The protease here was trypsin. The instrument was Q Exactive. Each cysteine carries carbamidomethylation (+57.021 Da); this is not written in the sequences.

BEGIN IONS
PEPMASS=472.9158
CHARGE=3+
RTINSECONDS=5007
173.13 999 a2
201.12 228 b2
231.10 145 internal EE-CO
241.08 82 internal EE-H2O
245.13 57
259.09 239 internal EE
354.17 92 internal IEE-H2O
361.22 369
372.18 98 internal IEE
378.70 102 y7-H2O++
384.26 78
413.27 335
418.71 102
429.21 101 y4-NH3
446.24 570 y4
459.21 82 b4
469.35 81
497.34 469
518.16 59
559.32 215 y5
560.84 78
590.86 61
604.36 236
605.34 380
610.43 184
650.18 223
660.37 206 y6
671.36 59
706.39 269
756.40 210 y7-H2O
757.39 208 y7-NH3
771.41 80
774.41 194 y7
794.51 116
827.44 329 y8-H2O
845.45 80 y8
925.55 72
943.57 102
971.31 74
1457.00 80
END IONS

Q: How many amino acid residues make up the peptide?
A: It contains 13 residues.

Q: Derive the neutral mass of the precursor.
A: The expression (m/z − 1.00728) × 3 evaluates to 1415.726 Da.

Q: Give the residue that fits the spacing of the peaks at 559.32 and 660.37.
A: The match is threonine (T): gap 101.05, residue mass 101.05.

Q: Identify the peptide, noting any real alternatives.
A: {"SIEELANTLNNAK": 0.99}